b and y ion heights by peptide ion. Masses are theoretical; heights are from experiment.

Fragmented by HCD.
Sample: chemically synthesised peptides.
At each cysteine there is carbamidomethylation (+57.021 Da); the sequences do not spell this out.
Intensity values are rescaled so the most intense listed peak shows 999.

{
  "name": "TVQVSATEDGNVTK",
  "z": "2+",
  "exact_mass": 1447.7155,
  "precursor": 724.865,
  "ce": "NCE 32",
  "productMz": [147.113, 201.123, 248.160, 329.182, 347.229, 428.250, 432.209, 461.272, 515.282, 518.293, 633.320, 762.363, 863.411, 934.448, 1021.480, 1120.548, 1248.607],
  "h": [70, 470, 170, 839, 60, 100, 20, 50, 20, 330, 220, 190, 390, 280, 999, 410, 130],
  "ann": ["y1", "b2", "y2", "b3", "y3", "b4", "y8++", "y4", "b5", "y5", "y6", "y7", "y8", "y9", "y10", "y11", "y12"]
}

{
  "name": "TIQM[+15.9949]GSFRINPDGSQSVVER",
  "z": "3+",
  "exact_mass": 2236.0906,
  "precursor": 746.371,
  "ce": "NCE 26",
  "productMz": [175.119, 215.139, 304.162, 343.198, 403.230, 469.232, 490.233, 502.298, 525.774, 537.265, 582.795, 589.330, 594.286, 717.389, 728.879, 802.413, 804.421, 845.929, 861.442, 874.440, 937.456, 947.957, 976.469, 1011.987, 1050.540, 1073.522, 1164.583, 1187.565],
  "h": [49, 370, 25, 197, 74, 74, 111, 49, 25, 456, 160, 173, 99, 111, 99, 160, 37, 111, 296, 839, 37, 839, 86, 999, 37, 382, 148, 62],
  "ann": ["y1", "b2", "y2", "b3", "y3", "b8++", "b4", "y4", "b9++", "y10++", "b10++", "y5", "y11++", "y6", "y13++", "y14++", "y7", "y15++", "y8", "y16++", "b8", "y17++", "y9", "y18++", "b9", "y10", "b10", "y11"]
}

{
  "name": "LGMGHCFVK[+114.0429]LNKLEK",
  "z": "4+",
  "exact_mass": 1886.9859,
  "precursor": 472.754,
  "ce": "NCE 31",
  "productMz": [147.113, 171.113, 276.155, 389.239, 493.803, 510.613, 517.334, 529.621, 543.338, 573.301, 581.301, 592.308, 616.872, 631.377, 696.887, 744.461, 750.384, 765.417, 793.927, 986.599],
  "h": [240, 90, 70, 70, 100, 120, 70, 240, 50, 320, 40, 999, 50, 160, 190, 170, 70, 100, 300, 70],
  "ann": ["y1", "b2", "y2", "y3", "y7++", "y11+++", "y4", "y12+++", "y8++", "y13+++", "b14+++", "y14+++", "y9++", "y5", "y10++", "y6", "b12++", "y11++", "y12++", "y7"]
}